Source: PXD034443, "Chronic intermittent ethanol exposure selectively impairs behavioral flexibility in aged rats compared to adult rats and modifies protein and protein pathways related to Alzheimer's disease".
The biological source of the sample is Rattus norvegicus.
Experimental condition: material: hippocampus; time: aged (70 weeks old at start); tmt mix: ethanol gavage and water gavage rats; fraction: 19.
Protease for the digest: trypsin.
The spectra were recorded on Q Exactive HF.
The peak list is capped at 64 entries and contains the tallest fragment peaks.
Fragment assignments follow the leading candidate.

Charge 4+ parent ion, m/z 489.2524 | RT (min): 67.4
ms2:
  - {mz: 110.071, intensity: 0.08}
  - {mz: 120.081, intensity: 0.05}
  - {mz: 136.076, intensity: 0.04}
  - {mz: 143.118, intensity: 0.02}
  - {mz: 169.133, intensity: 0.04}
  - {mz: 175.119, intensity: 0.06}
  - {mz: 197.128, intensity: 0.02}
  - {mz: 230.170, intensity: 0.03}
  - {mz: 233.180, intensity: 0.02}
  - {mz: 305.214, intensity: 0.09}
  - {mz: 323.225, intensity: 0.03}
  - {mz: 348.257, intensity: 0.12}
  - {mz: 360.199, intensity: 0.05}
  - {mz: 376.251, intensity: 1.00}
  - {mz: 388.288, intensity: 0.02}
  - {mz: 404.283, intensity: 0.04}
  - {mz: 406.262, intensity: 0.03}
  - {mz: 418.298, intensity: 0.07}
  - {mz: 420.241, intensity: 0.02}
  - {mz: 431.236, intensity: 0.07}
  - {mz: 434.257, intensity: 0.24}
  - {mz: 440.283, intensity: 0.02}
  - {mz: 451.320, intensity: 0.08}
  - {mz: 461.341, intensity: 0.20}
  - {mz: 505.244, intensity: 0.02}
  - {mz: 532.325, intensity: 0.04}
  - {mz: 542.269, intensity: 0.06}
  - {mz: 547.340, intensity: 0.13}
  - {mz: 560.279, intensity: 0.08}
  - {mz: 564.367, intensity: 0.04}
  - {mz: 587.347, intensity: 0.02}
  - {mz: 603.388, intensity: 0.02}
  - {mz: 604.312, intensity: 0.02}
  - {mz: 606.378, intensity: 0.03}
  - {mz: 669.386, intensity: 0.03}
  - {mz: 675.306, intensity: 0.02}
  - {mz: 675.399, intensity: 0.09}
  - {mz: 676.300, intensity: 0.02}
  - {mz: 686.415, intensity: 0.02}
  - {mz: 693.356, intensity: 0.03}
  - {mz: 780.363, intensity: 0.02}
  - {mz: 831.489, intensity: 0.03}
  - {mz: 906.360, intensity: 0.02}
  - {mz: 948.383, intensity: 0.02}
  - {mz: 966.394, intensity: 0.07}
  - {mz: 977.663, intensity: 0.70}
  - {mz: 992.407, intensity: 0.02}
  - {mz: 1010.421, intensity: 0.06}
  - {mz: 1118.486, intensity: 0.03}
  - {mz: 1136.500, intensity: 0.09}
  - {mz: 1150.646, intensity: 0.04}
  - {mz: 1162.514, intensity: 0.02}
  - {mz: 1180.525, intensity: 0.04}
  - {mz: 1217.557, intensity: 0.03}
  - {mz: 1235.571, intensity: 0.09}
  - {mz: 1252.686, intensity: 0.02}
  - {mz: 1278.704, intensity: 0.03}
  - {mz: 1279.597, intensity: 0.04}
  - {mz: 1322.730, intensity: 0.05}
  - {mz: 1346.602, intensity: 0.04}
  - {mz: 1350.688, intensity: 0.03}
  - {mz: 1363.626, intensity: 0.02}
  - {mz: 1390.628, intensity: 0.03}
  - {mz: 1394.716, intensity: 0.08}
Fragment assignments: {"175.119": "y1", "360.199": "y3", "431.236": "y4", "560.279": "y5", "1010.421": "y9", "1180.525": "y11", "1279.597": "y12", "434.257": "b1", "547.340": "b2", "675.399": "b3", "831.489": "b5", "1394.716": "b10", "542.269": "y5-H2O", "992.407": "y9-H2O", "1162.514": "y11-H2O", "1390.628": "y13-NH3", "406.262": "a1", "305.214": "intact tag"}
Interpretation: [TMTpro]-ELQVGIPVTDEAGQR with a calcium ion in place of two protons (+37.947 Da) (unlocalised)
Est. probability: 90%
Protein match: Sideroflexin-3 (Sfxn3, Q9JHY2)
Precursor neutral mass: 1952.980 Da